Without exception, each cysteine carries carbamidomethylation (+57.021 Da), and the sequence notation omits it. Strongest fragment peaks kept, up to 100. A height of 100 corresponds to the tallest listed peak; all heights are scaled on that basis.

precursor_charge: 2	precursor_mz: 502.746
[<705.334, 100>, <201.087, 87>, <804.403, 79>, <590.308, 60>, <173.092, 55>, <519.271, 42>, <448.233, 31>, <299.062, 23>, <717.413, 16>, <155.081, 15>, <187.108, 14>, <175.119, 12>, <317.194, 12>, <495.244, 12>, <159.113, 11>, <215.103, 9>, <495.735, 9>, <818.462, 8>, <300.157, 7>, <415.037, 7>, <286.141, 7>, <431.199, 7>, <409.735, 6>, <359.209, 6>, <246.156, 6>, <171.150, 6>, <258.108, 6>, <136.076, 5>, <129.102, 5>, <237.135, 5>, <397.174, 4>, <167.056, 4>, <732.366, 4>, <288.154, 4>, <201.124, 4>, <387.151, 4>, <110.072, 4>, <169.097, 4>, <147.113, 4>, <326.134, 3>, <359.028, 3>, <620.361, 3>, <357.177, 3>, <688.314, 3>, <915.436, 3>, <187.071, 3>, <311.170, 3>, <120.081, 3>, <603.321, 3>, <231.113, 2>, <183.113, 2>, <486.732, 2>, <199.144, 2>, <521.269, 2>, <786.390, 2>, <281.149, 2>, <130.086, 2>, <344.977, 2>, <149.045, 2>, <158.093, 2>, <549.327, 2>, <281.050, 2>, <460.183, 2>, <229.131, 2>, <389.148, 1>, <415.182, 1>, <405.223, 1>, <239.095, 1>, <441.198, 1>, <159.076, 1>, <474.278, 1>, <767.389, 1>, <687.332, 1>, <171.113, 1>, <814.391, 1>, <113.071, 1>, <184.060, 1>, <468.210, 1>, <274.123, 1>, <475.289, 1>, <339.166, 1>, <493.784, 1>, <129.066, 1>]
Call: AEVDAAMAAR
Match confidence: 99%
Elemental formula: C40H69N13O15S
Bond coverage: 8 of 9
Neutral mass: 1003.477 Da
Residues the ladder does not order: A1-E2
Fragment matches: 175.119 y1 | 246.156 y2 | 317.194 y3 | 448.233 y4 | 519.271 y5 | 590.308 y6 | 705.334 y7 | 804.403 y8 | 201.087 b2 | 300.157 b3 | 415.182 b4 | 158.093 y1-NH3 | 229.131 y2-NH3 | 688.314 y7-NH3 | 786.390 y8-H2O | 915.436 y9-H2O | 397.174 b4-H2O | 468.210 b5-H2O | 173.092 a2 | 159.076 DA-CO internal | 187.071 DA internal | 187.108 VD-CO internal | 215.103 VD internal | 258.108 DAA internal | 274.123 AAM internal | 286.141 VDA internal | 357.177 VDAA internal | 389.148 DAAM internal

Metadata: Biological source: Homo sapiens. How were the ions fragmented? By HCD.